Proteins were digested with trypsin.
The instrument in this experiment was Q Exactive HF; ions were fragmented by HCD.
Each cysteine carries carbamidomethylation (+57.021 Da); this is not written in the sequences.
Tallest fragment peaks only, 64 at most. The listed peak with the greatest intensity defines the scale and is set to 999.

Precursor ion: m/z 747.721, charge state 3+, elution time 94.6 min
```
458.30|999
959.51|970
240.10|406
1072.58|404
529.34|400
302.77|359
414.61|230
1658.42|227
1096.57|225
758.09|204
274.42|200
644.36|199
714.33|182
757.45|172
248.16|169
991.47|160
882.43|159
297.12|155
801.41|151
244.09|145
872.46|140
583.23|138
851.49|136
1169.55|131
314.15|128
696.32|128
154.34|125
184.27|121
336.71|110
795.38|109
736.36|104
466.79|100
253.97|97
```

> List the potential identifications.
ENEIDLVENIISDLDAPITK
Match confidence: 99%

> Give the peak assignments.
244.09,b2
248.16,y2
458.30,y4
529.34,y5
583.23,b5-H2O
644.36,y6
696.32,b6-H2O
714.33,b6
757.45,y7
795.38,b7-H2O
872.46,y8
959.51,y9
1072.58,y10
1169.55,b10